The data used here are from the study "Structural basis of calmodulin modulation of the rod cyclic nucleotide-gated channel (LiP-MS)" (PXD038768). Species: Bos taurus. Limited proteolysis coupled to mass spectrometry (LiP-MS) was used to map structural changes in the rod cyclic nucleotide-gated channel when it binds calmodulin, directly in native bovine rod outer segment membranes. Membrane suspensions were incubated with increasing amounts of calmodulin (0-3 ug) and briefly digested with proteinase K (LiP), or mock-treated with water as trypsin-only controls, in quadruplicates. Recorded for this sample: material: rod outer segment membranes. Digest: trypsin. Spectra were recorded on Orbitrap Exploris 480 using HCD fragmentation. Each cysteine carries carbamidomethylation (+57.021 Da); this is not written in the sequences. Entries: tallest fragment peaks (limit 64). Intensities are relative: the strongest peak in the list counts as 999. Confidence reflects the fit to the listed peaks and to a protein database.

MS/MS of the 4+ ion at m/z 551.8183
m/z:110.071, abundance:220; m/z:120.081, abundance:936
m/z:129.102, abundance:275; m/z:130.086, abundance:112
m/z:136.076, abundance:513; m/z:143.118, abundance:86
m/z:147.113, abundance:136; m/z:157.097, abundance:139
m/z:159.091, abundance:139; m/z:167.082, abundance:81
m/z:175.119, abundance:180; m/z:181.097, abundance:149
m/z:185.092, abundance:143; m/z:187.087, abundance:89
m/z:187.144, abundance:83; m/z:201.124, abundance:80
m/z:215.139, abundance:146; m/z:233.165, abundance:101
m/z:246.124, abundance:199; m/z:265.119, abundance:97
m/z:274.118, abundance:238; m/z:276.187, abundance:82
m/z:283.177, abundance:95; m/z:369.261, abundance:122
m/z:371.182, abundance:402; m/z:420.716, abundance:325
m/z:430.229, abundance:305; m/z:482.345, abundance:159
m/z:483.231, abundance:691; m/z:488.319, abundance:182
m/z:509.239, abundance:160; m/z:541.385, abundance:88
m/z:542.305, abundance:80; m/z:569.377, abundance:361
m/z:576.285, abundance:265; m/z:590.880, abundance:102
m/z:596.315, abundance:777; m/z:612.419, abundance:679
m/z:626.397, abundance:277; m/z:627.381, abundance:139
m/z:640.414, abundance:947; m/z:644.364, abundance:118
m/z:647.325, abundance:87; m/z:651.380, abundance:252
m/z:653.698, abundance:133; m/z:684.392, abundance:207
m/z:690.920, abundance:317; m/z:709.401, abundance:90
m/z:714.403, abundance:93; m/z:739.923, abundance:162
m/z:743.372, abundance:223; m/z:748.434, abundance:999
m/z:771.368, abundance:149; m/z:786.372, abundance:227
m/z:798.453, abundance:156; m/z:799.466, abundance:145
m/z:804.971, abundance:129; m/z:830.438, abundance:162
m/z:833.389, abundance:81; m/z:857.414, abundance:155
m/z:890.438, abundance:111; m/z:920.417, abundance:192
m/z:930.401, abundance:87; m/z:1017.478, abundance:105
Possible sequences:
1. NRPDLIDEALLRPGRLEVK	good
Modified residues: none
Theoretical neutral mass: 2203.2437 Da
Bonds covered: 8 of 18
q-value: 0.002
From protein: Vesicle-fusing ATPase (NSF, A0A3Q1LSE5)
Location: 374-392
Observed mass: 2203.244 Da
Residues the ladder does not order: N1-D4, L10-E17
Annotated peaks:
y1-H2O+ 129.102
y1-NH3+ 130.086
y1+ 147.113
b4+ 483.231
y10++ 590.880
b5+ 596.315
y11++ 626.397
y5-NH3+ 627.381
b17+++ 653.698
y12++ 690.920
b6+ 709.401
y13-NH3++ 739.923
y13++ 748.434
y14++ 804.971